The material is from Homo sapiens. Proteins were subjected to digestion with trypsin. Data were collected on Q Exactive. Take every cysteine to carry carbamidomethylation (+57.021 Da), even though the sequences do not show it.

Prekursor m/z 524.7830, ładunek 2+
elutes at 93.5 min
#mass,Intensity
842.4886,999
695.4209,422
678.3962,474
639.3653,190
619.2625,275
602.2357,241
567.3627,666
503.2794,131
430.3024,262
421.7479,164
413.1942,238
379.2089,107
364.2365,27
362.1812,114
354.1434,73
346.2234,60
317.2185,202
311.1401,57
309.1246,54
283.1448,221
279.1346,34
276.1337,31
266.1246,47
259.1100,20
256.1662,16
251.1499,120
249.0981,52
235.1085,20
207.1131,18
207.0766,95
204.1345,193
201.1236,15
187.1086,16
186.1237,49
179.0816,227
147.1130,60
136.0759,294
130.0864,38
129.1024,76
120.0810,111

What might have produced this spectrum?
  (carb)-YFQHLLGK (prob. 85%)
  another sequence or form (prob. 15%)

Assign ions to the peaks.
imm(F): 120.0810
y1-H2O: 129.1024
y1-NH3: 130.0864
imm(Y): 136.0759
y1: 147.1130
a1: 179.0816
y2-H2O: 186.1237
y2-NH3: 187.1086
y2: 204.1345
b1: 207.0766
int. HL: 251.1499
int. QH: 266.1246
int. FQ: 276.1337
y3: 317.2185
b2: 354.1434
int. HLL: 364.2365
int. QHL: 379.2089
int. FQH: 413.1942
y7++: 421.7479
y4: 430.3024
y5: 567.3627
b4-NH3: 602.2357
b4: 619.2625
y6-NH3: 678.3962
y6: 695.4209
y7: 842.4886

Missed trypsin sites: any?
The peptide contains none.

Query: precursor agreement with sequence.
Expected m/z 524.7824; deviation +1.2 ppm.

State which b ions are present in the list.
b1, b2 and b4.